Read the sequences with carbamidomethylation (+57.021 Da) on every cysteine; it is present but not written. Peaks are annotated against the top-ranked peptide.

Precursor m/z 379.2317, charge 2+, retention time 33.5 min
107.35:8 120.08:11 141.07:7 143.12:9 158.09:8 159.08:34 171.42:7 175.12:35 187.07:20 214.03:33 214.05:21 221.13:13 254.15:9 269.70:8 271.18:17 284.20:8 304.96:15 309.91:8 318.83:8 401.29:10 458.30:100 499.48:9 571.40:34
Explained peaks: 175.12 = y1, 401.29 = y3, 458.30 = y4, 571.40 = y5, 187.07 = b2, 158.09 = y1-NH3, 271.18 = y2-NH3, 159.08 = a2, 284.20 = int(IGI)
Leading candidate: DAIGILR
Reliability: good
Not ruled out: DALGLLR (speculative)
The I/L forms fit the peaks equally well.
Modified residues: none
Calculated monoisotopic mass: 756.4494 Da
Backbone bonds with an ion: 4 of 6
From protein: Probable cystathionine beta-synthase Rv1077 (cbs, P9WP51)
Location: 355-361
Protein's organism: Mycobacterium tuberculosis

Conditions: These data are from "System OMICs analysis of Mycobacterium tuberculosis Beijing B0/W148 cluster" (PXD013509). The sample derives from Mycobacterium tuberculosis. Conditions of this sample: material: cells; medium: Middlebrook 7H9 with OADC; extract: whole-cell lysate, in-gel trypsin digest. Digestion enzyme: trypsin. The instrument in this experiment was Q Exactive.